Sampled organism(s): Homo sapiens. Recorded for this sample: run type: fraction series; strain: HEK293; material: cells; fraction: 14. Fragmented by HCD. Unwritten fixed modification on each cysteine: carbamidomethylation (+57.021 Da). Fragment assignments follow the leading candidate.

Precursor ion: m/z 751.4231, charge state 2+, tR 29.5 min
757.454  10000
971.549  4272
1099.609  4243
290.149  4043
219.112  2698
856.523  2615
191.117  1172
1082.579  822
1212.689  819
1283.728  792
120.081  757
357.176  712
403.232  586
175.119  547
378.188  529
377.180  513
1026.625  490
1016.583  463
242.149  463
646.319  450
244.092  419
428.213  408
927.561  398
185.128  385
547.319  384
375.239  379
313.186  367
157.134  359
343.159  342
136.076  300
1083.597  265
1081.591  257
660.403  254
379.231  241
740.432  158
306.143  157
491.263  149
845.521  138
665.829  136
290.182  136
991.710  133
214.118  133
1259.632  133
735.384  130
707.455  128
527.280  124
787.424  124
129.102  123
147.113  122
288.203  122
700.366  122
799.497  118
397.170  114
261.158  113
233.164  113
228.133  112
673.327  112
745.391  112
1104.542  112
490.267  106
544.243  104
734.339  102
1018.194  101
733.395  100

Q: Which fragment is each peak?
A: Imm-F 120.08, internal-AL-CO 157.13, y1 175.12, internal-AL 185.13, a2 191.12, b2 219.11, internal-LQ 242.15, internal-QD 244.09, b3 290.15, internal-ALQ 313.19, internal-QDV 343.16, internal-LQD 357.18, a4 375.24, y7²⁺ 379.23, b4 403.23, internal-ALQD 428.21, y5 547.32, b6 646.32, y6 660.40, y7-NH3 740.43, b7 745.39, y7 757.45, y8 856.52, y9 971.55, y10-H2O 1081.59, y10-NH3 1082.58, y10 1099.61, y11 1212.69, y12 1283.73

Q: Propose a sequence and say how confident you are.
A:
#1 AFALQDVPLSSVVR [0.99]
Likely interfering peptide: VNYVVQEAIVVIR (2+, m/z 751.44): b2 214.12, y2 288.20, b3 377.18, y7 799.50, y8 927.56, y9 1026.63